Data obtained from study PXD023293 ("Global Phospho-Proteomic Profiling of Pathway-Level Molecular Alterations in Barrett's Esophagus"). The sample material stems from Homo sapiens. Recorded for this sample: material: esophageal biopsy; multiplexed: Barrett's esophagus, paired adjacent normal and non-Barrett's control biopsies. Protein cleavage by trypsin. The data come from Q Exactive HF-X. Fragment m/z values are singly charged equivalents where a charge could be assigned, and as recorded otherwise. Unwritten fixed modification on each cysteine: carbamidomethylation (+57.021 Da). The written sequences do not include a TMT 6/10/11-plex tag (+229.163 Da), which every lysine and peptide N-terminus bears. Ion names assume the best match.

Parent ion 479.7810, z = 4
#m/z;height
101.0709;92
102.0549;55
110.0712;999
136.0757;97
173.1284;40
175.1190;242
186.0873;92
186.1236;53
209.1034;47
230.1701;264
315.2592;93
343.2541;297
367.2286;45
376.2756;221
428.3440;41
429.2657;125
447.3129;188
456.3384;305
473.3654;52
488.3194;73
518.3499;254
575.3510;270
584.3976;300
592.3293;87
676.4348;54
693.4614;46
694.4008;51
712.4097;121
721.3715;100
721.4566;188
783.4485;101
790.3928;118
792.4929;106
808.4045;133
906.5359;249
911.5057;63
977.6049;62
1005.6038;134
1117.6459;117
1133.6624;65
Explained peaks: Q immonium at 101.07, H immonium at 110.07, y1 at 175.12, internal AN at 186.09, internal HA at 209.10, intact tag at 230.17, a1 at 315.26, b1 at 343.25, a2 at 428.34, b2 at 456.34, y4 at 488.32, y5 at 575.35, b3 at 584.40, a4 at 693.46, y6-H2O at 694.40, y6 at 712.41, b4 at 721.46, y7 at 783.45, b5 at 792.49, b6 at 906.54, y8 at 911.51, a7 at 977.60, b7 at 1005.60, b8 at 1133.66
Candidate sequences: {"LIQHANVQAHSSLIR": "99%"}
Formula: C81[13C]4H143N26[15N]O23
Calculated mass: 1915.0955 Da
Share of listed intensity explained: 71%
Backbone bonds with an ion: 12 of 14
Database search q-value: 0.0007
From protein: Syntaxin-binding protein 2 (STXBP2, Q15833)
Observed mass: 1915.095 Da